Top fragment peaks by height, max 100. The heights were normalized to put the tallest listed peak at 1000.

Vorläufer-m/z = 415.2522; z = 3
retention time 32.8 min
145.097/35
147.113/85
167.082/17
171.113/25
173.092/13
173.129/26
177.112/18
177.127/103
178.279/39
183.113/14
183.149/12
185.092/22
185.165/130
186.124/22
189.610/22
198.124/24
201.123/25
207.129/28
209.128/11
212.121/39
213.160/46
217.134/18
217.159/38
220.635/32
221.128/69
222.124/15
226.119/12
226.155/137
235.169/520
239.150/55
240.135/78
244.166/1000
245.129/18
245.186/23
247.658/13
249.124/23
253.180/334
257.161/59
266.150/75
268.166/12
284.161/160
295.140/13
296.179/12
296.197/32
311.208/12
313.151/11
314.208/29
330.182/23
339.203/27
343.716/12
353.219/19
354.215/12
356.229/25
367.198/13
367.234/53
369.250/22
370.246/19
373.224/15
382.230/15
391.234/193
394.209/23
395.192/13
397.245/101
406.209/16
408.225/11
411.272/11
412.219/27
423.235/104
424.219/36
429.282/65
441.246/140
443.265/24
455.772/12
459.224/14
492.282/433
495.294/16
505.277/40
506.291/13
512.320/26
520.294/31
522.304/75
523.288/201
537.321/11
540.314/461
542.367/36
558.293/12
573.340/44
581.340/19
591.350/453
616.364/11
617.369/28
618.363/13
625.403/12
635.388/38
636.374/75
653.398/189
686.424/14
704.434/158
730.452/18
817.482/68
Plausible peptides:
* KQPSVLVTFPK | very strong, 99%
Monoisotopic mass: 1242.7336 Da; Precursor error: +0.9 ppm; Explained intensity: 71%; Precursor neutral mass: 1242.735 Da; Residues whose order the peaks leave open: K1-Q2
Interpreted peaks:
147.113  y1+
167.082  int(PS-H2O)
173.129  int(VT-CO)
183.113  int(VT-H2O)
185.092  int(PS)
185.165  int(VL-CO)
198.124  int(QP-CO)
201.123  int(VT)
212.121  b4-H2O++
213.160  int(VL)
217.134  int(FP-CO)
221.128  b4++
226.119  int(QP)
226.155  y2-H2O+
239.150  b2-H2O+
240.135  b2-NH3+
244.166  y2+
245.129  int(FP)
249.124  int(TF)
257.161  b2+
266.150  int(PSV-H2O)
284.161  int(PSV)
295.140  int(QPS-H2O)
296.179  y5++
296.197  int(LVT-H2O)
313.151  int(QPS)
314.208  int(LVT)
343.716  y6-H2O++
354.215  b3+
373.224  y3-H2O+
391.234  y3+
397.245  int(PSVL)
412.219  int(QPSV)
423.235  b4-H2O+
424.219  b4-NH3+
441.246  b4+
492.282  y4+
512.320  a5+
522.304  b5-H2O+
523.288  b5-NH3+
540.314  b5+
573.340  y5-H2O+
591.350  y5+
625.403  a6+
635.388  b6-H2O+
636.374  b6-NH3+
653.398  b6+
686.424  y6-H2O+
704.434  y6+

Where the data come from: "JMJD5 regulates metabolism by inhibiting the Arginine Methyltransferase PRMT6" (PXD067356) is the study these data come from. The study covers Homo sapiens and Mus musculus. Recorded for this sample: genotype: JMJD5 catalytically dead mutant. Protein digestion was performed with trypsin. For these measurements the instrument was Orbitrap Fusion Lumos and fragmentation was done by HCD.